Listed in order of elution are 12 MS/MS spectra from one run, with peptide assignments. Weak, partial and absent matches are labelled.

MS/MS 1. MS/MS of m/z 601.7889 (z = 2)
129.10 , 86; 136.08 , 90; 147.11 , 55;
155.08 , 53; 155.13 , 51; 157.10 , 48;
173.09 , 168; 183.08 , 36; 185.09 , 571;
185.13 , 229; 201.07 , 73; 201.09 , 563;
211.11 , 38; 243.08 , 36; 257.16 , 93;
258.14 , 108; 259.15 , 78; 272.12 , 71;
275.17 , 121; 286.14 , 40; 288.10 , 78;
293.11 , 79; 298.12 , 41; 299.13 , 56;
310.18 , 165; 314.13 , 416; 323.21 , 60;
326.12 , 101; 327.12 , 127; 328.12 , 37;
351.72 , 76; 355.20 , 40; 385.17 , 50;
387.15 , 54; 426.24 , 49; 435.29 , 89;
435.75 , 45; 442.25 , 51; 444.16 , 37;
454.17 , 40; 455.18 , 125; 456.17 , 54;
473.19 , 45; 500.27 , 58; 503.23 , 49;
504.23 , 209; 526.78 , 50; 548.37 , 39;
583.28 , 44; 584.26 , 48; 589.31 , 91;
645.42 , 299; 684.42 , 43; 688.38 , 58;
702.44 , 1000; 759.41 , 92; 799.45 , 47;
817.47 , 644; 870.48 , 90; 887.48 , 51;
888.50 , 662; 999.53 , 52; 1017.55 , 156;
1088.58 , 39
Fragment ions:
ion	m/z
y(1)	155.13
y(3)	355.20
y(4)	426.24
y(5)	589.31
y(6)	688.38
y(7)	759.41
y(8)	887.48
b(3)	444.16
a(1)	201.07
a(2)	288.10
imm. Y	136.08
Top candidate: C[+125.0477]SQAVYAAEK[+8.0142]
ID confidence: uncertain, 60%
Next best: something unlisted, uncertain, 40%

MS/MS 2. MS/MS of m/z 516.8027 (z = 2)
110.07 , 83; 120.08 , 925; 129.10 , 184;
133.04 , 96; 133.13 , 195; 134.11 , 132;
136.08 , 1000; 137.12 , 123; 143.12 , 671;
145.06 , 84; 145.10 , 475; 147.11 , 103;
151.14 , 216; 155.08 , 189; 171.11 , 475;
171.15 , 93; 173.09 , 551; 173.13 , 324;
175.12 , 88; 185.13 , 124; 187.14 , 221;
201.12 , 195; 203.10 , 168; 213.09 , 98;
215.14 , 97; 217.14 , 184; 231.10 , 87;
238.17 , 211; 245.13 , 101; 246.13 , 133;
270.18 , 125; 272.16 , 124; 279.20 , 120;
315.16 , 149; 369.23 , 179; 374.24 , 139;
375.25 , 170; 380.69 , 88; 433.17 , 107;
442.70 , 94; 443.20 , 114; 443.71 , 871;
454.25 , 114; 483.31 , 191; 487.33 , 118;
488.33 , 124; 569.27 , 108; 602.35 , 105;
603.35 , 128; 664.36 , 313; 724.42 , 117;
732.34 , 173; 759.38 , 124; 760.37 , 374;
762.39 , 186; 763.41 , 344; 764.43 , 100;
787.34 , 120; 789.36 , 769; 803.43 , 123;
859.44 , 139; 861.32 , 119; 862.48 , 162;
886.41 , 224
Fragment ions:
ion	m/z
y(1)	151.14
y(3)	279.20
y(7)	664.36
y(9)	862.48
b(2)	171.11
b(3)	270.18
y(1)-H2O	133.13
y(1)-NH3	134.11
a(2)	143.12
Top candidate: VAVVGNVDAGK[Label:2H(4)]
ID confidence: uncertain, 55%
Next best: something unlisted, uncertain, 45%

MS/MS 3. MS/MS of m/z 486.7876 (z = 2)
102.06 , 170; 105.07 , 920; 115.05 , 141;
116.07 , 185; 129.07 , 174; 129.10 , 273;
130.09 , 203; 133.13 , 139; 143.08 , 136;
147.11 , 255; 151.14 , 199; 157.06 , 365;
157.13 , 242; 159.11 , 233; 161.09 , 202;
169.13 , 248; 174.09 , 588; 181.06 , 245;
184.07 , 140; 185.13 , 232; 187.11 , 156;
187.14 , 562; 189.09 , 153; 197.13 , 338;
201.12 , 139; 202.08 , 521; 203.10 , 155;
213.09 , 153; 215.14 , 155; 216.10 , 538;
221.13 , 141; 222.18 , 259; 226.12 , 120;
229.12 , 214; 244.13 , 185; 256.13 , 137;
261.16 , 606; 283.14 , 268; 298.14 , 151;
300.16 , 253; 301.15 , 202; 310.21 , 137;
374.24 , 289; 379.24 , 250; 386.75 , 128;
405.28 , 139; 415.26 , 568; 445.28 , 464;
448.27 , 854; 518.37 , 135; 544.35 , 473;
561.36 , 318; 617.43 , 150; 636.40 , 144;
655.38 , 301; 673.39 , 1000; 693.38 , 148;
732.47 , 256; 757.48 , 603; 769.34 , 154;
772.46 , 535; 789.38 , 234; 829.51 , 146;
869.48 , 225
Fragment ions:
ion	m/z
y(1)	151.14
y(2)	222.18
y(4)	448.27
y(5)	561.36
y(7)++	379.24
b(2)	216.10
y(1)-H2O	133.13
imm. E	102.06
Top candidate: SQPVLPEAK[Label:2H(4)]
ID confidence: secure, 99%
Next best: none in contention
Modifications: a SILAC label on K9
Bond coverage: 5 of 8
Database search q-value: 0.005
Residues whose order the peaks leave open: S1-Q2, P3-V4, P6-E7

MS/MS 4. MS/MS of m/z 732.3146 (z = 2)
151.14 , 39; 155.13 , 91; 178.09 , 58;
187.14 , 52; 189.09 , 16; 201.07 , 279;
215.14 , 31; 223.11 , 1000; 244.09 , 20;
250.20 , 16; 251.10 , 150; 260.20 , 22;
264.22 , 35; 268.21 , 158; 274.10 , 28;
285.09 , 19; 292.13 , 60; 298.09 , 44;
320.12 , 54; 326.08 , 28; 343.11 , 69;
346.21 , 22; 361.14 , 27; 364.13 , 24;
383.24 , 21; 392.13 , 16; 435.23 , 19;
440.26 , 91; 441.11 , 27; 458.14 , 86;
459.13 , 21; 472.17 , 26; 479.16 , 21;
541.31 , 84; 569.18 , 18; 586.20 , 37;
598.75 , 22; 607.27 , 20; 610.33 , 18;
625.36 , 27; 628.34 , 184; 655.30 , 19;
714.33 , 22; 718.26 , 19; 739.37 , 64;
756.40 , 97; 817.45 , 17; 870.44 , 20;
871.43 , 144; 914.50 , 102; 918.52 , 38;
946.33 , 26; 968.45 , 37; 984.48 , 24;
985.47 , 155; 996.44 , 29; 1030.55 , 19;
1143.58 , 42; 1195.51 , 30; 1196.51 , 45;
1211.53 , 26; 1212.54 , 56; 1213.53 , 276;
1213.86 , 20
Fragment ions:
ion	m/z
y(1)	155.13
y(2)	268.21
y(3)	383.24
y(4)	440.26
y(5)	541.31
y(6)	628.34
y(7)	756.40
y(8)	871.43
y(9)	985.47
y(10)	1213.53
y(10)++	607.27
b(2)	251.10
b(3)	479.16
y(2)-H2O	250.20
y(6)-H2O	610.33
y(7)-NH3	739.37
y(9)-NH3	968.45
y(10)-H2O	1195.51
y(10)-NH3	1196.51
y(10)-NH3++	598.75
a(2)	223.11
int(ST)	189.09
int(DQ)	244.09
int(TGD)	274.10
int(C[+125.0477]N)	343.11
int(STGD)	361.14
int(YC[+125.0477]-CO)	364.13
int(YC[+125.0477])	392.13
int(C[+125.0477]ND)	458.14
Top candidate: SYC[+125.0477]NDQSTGDIK[+8.0142]
ID confidence: probable, 90%
Next best: none in contention

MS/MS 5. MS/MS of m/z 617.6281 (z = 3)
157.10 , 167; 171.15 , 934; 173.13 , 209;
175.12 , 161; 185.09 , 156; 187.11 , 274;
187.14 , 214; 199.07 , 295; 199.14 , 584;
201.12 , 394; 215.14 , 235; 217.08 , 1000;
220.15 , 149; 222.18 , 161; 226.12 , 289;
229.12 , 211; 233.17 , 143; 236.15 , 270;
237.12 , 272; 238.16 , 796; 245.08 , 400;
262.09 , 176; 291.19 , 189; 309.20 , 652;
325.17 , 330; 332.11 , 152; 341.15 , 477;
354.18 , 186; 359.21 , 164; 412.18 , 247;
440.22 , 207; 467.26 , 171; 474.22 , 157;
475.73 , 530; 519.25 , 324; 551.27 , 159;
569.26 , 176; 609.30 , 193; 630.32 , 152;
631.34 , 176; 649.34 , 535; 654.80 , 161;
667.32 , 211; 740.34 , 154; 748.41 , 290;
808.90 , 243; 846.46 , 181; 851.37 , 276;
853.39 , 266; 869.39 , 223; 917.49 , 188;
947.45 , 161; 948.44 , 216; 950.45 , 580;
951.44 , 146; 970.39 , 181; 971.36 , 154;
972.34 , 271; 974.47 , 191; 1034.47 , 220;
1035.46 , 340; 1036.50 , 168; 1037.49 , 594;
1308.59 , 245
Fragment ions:
ion	m/z
b(2)	238.16
b(3)	309.20
b(6)	649.34
b(6)++	325.17
b(7)	748.41
b(11)++	630.32
b(14)++	808.90
y(2)-H2O	217.08
y(3)-H2O	332.11
b(2)-H2O	220.15
b(3)-H2O	291.19
int(PQD)	341.15
int(PQDV)	440.22
int(PQDVE)	569.26
Top candidate: TK[Label:13C(6)15N(2)]APQDVEMK[Label:13C(6)15N(2)]DLEDES
ID confidence: favoured, 75%
Next best: something unlisted, outside chance, 25%

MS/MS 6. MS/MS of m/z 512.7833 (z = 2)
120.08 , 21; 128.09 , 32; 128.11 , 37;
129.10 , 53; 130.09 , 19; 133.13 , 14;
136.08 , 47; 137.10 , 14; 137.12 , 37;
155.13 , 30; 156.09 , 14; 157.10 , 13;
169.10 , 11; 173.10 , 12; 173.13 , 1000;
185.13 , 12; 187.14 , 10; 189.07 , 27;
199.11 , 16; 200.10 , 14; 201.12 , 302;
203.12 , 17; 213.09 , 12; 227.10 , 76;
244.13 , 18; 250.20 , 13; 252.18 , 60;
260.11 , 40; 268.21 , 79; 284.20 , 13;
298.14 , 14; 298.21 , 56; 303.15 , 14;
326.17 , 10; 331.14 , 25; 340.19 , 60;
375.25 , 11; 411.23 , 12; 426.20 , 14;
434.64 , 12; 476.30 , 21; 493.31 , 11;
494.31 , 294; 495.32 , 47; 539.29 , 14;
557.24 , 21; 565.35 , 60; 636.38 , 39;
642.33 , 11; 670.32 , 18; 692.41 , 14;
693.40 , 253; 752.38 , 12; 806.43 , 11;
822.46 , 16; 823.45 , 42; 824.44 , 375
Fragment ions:
ion	m/z
y(1)	155.13
y(2)	268.21
y(4)	494.31
y(5)	565.35
y(6)	636.38
y(7)	693.40
y(8)	824.44
b(2)	201.12
y(1)-H2O	137.12
y(2)-H2O	250.20
y(4)-H2O	476.30
y(8)-H2O	806.43
a(2)	173.13
int(AP)	169.10
int(MG)	189.07
int(PE-CO)	199.11
int(GAA)	200.10
int(PE)	227.10
int(MGA)	260.11
int(MGAA)	331.14
int(PEL)	340.19
int(APEL)	411.23
Top candidate: TVMGAAPELK[Label:13C(6)15N(2)]
ID confidence: secure, 99%
Next best: none in contention
Modifications: a heavy SILAC label on K10
Bond coverage: 7 of 9
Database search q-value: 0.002
Residues whose order the peaks leave open: T1-V2, P7-E8

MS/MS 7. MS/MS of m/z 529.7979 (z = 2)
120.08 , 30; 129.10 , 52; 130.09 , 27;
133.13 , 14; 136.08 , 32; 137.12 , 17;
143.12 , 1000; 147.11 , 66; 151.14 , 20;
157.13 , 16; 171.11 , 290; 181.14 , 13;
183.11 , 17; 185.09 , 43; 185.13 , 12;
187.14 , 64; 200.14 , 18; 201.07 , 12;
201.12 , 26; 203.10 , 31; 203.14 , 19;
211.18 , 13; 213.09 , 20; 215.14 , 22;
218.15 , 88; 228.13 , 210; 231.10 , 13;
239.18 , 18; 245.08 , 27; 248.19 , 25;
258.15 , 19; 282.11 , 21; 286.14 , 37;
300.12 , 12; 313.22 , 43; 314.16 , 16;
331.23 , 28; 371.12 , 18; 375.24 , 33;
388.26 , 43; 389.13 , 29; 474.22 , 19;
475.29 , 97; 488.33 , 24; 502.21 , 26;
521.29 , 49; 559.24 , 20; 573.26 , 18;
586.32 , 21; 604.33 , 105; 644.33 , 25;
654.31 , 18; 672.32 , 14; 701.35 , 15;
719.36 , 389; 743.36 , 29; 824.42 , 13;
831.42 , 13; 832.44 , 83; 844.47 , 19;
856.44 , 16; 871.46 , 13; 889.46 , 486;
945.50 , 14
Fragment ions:
ion	m/z
y(1)	147.11
y(2)	218.15
y(8)	945.50
b(2)	215.14
y(1)-H2O	129.10
y(1)-NH3	130.09
y(2)-H2O	200.14
y(2)-NH3	201.12
b(7)-NH3	824.42
a(2)	187.14
parent-NH3++	521.29
Top candidate: LTQELQQAK
ID confidence: outside chance, 25%
Next best: IC[Nethylmaleimide]QEVLPK[Label:2H(4)], outside chance, 10%; something unlisted, favoured, 65%
Different peptides fit this precursor.

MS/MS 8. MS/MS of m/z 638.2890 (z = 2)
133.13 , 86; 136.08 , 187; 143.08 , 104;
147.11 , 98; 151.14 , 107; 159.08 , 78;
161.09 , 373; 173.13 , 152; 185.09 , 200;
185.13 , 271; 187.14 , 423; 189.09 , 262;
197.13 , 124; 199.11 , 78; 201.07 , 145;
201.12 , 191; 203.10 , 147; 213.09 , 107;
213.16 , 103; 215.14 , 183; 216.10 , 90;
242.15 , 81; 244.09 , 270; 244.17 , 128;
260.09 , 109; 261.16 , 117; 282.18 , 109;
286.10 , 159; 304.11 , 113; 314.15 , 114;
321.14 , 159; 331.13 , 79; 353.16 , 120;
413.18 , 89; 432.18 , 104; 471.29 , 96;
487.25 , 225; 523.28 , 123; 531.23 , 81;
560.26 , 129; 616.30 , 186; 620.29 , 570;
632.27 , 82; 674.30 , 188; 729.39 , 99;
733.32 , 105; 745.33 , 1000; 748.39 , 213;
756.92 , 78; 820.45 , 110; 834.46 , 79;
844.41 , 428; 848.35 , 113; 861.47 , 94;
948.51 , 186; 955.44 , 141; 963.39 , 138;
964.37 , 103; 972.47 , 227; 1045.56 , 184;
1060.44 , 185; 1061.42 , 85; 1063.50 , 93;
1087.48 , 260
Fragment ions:
ion	m/z
y(1)	185.13
y(2)	413.18
y(3)	560.26
y(4)	674.30
y(5)	745.33
y(6)	844.41
y(7)	972.47
y(8)	1087.48
b(2)	189.09
b(3)	304.11
b(4)	432.18
y(7)-NH3	955.44
b(3)-H2O	286.10
a(2)	161.09
int(SDQ)	331.13
Top candidate: TSDQVANFC[+125.0477]R[+10.0083]
ID confidence: probable, 90%
Next best: none in contention

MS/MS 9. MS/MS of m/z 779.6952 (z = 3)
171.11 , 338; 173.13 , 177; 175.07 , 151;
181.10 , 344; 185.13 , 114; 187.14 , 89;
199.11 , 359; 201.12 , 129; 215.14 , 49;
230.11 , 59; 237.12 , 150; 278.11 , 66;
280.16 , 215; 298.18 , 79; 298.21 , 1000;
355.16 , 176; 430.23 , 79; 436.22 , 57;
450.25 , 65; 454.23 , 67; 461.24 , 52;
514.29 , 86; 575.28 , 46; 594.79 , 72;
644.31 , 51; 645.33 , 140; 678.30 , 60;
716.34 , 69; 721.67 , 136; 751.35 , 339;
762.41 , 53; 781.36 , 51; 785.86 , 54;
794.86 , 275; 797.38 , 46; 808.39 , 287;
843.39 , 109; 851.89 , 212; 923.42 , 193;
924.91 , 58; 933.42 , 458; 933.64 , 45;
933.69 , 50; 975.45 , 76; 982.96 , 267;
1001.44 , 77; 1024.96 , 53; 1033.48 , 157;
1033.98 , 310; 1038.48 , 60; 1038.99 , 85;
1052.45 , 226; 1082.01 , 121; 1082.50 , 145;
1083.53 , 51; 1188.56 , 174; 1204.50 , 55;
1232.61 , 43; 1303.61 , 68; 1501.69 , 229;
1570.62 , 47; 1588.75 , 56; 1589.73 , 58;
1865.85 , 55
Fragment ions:
ion	m/z
y(1)	185.13
y(2)	298.21
y(4)	514.29
y(5)	645.33
y(6)	808.39
y(7)	923.42
y(8)	1052.45
y(9)	1188.56
y(9)++	594.79
y(10)	1303.61
y(12)	1501.69
y(12)++	751.35
y(13)	1588.75
y(13)++	794.86
y(14)++	851.89
y(15)	1865.85
y(16)++	982.96
y(17)++	1033.48
y(18)++	1082.01
y(18)+++	721.67
b(2)	175.07
b(9)	933.42
y(13)-H2O++	785.86
y(14)-NH3++	843.39
y(15)-NH3++	924.91
y(17)-NH3++	1024.96
b(4)-H2O	355.16
b(5)-H2O	454.23
int(PT-CO)	171.11
int(TV-CO)	173.13
int(PT-H2O)	181.10
int(PT)	199.11
int(TV)	201.12
int(YN)	278.11
int(PTV-H2O)	280.16
int(PTV)	298.18
int(PTDK[Label:13C(6)15N(2)])	450.25
int(PTVY)	461.24
int(PTVYN)	575.28
y(17)++ 13C	1033.98
Top candidate: SSPTVYNSPTDK[Label:13C(6)15N(2)]EDYMTDLR[Label:13C(6)15N(4)]
ID confidence: secure, 99%
Next best: none in contention
Modifications: a heavy SILAC label on K12 and a heavy SILAC label on R20
Bond coverage: 17 of 19
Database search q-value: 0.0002
Residues whose order the peaks leave open: T17-D18

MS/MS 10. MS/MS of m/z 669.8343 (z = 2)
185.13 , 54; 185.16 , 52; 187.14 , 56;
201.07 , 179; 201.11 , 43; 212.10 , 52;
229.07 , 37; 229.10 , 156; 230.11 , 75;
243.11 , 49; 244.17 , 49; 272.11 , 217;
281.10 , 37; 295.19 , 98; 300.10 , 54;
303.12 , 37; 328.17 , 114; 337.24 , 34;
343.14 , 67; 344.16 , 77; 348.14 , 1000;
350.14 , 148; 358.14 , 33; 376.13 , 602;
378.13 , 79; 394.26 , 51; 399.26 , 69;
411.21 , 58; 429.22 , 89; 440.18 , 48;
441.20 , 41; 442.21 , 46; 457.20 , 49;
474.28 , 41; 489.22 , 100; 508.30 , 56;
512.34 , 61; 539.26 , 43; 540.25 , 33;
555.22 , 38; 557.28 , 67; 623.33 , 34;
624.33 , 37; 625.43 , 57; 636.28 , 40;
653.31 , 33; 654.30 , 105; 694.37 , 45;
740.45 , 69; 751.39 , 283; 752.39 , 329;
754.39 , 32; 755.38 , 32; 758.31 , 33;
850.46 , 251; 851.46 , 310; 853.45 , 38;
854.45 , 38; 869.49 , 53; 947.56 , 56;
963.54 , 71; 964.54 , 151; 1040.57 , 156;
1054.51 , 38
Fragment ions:
ion	m/z
y(3)	295.19
y(4)	394.26
y(5)	508.30
y(6)	623.33
y(7)	694.37
y(8)	751.39
y(9)	850.46
y(10)	963.54
b(2)	376.13
b(3)	489.22
a(1)	201.07
a(2)	348.14
int(GADN)	358.14
Top candidate: C[+125.0477]FIVGADNVGSK[+4.0251]
ID confidence: probable, 90%
Next best: none in contention

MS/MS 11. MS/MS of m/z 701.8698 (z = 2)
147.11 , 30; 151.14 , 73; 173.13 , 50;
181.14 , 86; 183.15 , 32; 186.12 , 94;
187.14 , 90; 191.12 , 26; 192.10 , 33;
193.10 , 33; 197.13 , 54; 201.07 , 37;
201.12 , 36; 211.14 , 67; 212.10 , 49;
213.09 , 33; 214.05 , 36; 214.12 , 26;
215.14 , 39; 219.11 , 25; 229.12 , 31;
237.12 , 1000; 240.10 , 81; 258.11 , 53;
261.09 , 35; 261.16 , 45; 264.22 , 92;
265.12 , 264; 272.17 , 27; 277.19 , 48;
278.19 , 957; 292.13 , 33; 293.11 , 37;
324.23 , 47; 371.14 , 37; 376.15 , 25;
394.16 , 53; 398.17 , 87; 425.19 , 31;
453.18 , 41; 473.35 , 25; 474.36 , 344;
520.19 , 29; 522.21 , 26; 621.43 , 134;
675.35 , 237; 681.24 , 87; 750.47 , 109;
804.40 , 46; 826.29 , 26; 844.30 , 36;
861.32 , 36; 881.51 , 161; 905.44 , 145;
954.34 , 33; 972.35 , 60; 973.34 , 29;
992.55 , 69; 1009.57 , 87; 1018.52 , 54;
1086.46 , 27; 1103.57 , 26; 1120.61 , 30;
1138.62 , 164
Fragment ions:
ion	m/z
y(1)	151.14
y(2)	264.22
y(4)	474.36
y(5)	621.43
y(6)	750.47
y(7)	881.51
y(8)	1009.57
y(9)	1138.62
b(2)	265.12
b(3)	394.16
y(8)-NH3	992.55
y(9)-H2O	1120.61
a(2)	237.12
int(PL-CO)	183.15
int(PL)	211.14
int(EQ-H2O)	240.10
int(EQ)	258.11
int(ME)	261.09
int(YE)	293.11
int(PLL)	324.23
Top candidate: TYEQMEFPLLK[Label:2H(4)]
ID confidence: secure, 99%
Next best: none in contention
Modifications: a SILAC label on K11
Bond coverage: 8 of 10
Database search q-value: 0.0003
Residues whose order the peaks leave open: T1-Y2, P8-L9

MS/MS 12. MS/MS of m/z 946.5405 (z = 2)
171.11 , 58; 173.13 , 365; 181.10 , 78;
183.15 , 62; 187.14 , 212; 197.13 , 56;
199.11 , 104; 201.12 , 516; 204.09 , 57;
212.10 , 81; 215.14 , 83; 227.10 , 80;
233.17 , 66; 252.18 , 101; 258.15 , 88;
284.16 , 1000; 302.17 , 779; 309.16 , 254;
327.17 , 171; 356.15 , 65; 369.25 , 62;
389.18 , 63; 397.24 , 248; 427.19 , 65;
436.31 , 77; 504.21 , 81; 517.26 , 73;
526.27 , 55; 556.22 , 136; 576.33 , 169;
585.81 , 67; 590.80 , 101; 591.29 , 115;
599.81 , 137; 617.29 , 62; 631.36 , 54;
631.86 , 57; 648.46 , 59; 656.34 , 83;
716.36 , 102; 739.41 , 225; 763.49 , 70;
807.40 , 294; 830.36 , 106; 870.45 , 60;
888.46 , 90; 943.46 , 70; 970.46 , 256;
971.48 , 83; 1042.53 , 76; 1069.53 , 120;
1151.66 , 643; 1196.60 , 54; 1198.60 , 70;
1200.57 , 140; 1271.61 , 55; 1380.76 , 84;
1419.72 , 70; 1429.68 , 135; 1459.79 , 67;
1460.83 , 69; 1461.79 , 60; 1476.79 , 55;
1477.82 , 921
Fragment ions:
ion	m/z
y(4)	436.31
y(6)	648.46
y(7)	763.49
y(10)	1151.66
y(12)	1380.76
y(13)	1477.82
y(13)++	739.41
b(2)	201.12
b(3)	302.17
y(11)-H2O++	631.36
b(3)-H2O	284.16
b(4)-H2O	397.24
a(2)	173.13
int(PT-CO)	171.11
int(PT-H2O)	181.10
int(TI-CO)	187.14
int(TI-H2O)	197.13
int(PT)	199.11
int(TI)	215.14
int(PTQ-H2O)	309.16
int(PTQ)	327.17
int(QPY)	389.18
int(PYQD)	504.21
int(PYQDI)	617.29
y(11)-H2O++ 13C	631.86
Top candidate: TVTIPTQPYQDIVTALK[Label:2H(4)]
ID confidence: secure, 99%
Next best: none in contention
Modifications: a SILAC label on K17
Bond coverage: 8 of 16
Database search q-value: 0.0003
Residues whose order the peaks leave open: T1-V2, T6-Q7, P8-Q10, I12-V13, T14-K17

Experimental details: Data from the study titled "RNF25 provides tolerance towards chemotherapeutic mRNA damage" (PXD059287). Derived from Homo sapiens. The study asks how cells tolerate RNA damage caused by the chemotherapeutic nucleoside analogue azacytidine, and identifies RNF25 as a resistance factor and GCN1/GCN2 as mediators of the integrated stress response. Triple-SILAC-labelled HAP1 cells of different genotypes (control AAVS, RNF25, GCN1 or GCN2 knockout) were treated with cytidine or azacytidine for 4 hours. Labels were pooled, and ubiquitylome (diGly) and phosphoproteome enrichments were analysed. Recorded for this sample: strain: HAP1; material: cells; dose: 5 µM; time: 4 hours; extract: diGly (ubiquitin remnant) peptide enrichment. For digestion, trypsin was used. These are HCD spectra acquired on Q Exactive Plus.